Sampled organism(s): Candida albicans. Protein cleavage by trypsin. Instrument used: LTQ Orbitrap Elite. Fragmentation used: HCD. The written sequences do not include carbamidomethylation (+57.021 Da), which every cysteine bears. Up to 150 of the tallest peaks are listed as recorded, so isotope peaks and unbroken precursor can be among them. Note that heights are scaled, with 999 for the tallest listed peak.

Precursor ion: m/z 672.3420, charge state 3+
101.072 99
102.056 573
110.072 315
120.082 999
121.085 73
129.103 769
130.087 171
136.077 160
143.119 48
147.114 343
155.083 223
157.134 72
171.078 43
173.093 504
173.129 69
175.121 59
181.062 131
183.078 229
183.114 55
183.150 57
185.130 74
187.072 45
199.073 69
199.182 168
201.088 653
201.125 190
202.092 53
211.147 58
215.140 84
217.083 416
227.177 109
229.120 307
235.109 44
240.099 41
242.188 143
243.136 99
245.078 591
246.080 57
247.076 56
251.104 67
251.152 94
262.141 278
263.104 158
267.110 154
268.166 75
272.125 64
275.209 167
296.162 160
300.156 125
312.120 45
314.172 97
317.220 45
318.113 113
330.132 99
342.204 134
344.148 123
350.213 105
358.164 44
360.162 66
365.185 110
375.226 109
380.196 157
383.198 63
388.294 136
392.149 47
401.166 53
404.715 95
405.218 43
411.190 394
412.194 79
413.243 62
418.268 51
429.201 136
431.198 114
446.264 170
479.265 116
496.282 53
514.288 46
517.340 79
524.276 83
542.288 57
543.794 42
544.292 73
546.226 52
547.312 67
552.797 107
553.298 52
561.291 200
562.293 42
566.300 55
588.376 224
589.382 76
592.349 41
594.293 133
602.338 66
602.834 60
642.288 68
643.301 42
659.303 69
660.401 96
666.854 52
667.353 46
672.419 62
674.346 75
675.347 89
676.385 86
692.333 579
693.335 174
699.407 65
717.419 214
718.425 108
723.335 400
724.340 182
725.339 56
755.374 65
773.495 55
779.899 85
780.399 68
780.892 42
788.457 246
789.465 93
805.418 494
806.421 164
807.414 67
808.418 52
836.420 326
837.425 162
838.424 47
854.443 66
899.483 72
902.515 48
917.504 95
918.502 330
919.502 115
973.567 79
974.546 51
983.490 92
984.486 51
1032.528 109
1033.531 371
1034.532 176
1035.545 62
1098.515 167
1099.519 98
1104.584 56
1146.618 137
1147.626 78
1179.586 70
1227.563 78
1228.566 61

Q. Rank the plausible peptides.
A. DEVLHEIFDEAEAELKK (secure, 99%)

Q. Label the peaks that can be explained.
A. E immonium (102.056), H immonium (110.072), F immonium (120.082), F immonium iso1 (121.085), y1-18 (129.103), y1-17 (130.087), y1 (147.114), a2 (217.083), b2 (245.078), b2 iso1 (246.080), int. AEA (272.125), y2 (275.209), int. AEL-18 (296.162), int. EAE-18 (312.120), int. AEL (314.172), int. EAE (330.132), int. EVL (342.204), b3 (344.148), int. LHE (380.196), y3 (388.294), int. FDE (392.149), int. EVLH (479.265), y4 (517.340), a5 (566.300), y5 (588.376), y5 iso1 (589.382), b5 (594.293), y6-18 (699.407), y6 (717.419), y6 iso1 (718.425), b6 (723.335), b6 iso1 (724.340), b6 iso2 (725.339), y13(2+) (779.899), y13(2+) iso1 (780.399), y7 (788.457), y7 iso1 (789.465), b7 (836.420), b7 iso1 (837.425), b7 iso2 (838.424), y8-18 (899.483), y8 (917.504), b8 (983.490), b8 iso1 (984.486), y9 (1032.528), b9 (1098.515), b9 iso1 (1099.519), b10 (1227.563), b10 iso1 (1228.566)

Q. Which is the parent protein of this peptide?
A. V-type proton ATPase subunit E (VMA4, O94072), residues 88 to 104.

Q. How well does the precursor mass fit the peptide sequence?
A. The theoretical m/z is 672.3371, which gives an error of +7.3 ppm.

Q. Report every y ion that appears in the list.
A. y1, y2, y3, y4, y5, y6, y7, y8, y9 and y13.